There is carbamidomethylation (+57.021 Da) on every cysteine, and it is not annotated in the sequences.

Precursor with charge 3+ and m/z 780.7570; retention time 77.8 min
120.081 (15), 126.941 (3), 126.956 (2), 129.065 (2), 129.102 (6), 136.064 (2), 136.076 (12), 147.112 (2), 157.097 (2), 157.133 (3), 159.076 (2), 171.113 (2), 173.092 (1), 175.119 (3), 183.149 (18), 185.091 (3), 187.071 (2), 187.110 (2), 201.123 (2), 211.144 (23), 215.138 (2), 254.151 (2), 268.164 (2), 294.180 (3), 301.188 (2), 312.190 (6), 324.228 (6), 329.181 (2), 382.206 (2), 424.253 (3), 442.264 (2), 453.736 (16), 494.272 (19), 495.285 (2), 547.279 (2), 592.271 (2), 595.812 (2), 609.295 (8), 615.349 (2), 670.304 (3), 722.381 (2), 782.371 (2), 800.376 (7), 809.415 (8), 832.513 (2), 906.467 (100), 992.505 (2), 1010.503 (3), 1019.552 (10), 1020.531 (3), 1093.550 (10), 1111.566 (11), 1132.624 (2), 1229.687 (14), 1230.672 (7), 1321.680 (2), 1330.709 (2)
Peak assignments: 129.102 (GV-CO internal); 136.076 (imm(Y)); 157.097 (GV internal); 159.076 (b2); 171.113 (IG internal); 175.119 (y1); 183.149 (PL-CO internal); 185.091 (PS internal); 187.071 (AD internal); 201.123 (SI internal); 211.144 (PL internal); 215.138 (TI internal); 254.151 (b3-H2O); 294.180 (PLT-H2O internal); 301.188 (a4); 312.190 (PLT internal); 324.228 (PLL internal); 329.181 (b4); 424.253 (b5-H2O); 442.264 (b5); 453.736 (y8^2); 494.272 (y4); 495.285 (b6-H2O); 592.271 (y5-NH3); 609.295 (y5); 615.349 (y11^2); 722.381 (y6); 782.371 (b9-H2O); 800.376 (b9); 809.415 (y7); 906.467 (y8); 992.505 (b11-H2O); 1010.503 (b11); 1019.552 (y9); 1093.550 (b12-H2O); 1111.566 (b12); 1132.624 (y10); 1229.687 (y11); 1321.680 (b14)
Likeliest peptide: GTIGLADGDPLTPLLPSIDGVYR (confidence 99%)
Modifications: none; Molecular formula: C105H170N26O34; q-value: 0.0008; Source protein: glutamate carboxypeptidase II (Folh1, A0A2B4SPP3); Residues: 280-302

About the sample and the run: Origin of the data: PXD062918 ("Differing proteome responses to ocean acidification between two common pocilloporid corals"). Biological source: Stylophora pistillata. The study asks how two pocilloporid corals, Stylophora pistillata and Pocillopora damicornis, adjust their proteomes to ocean acidification. Colonies were kept for about two months in seawater at control (~480 ppm), moderate (~940 ppm) or high (~2800 ppm) pCO2, and whole-body tissue was analysed by label-free quantitative proteomics with three or more replicates per species and treatment. Sample conditions: material: whole body tissue; treatment: seawater pCO2 ~940 ppm; time: 62 days; medium: seawater at 28 C; method: Q Exactive HF, label-free. The protease here was trypsin. Fragmentation: HCD.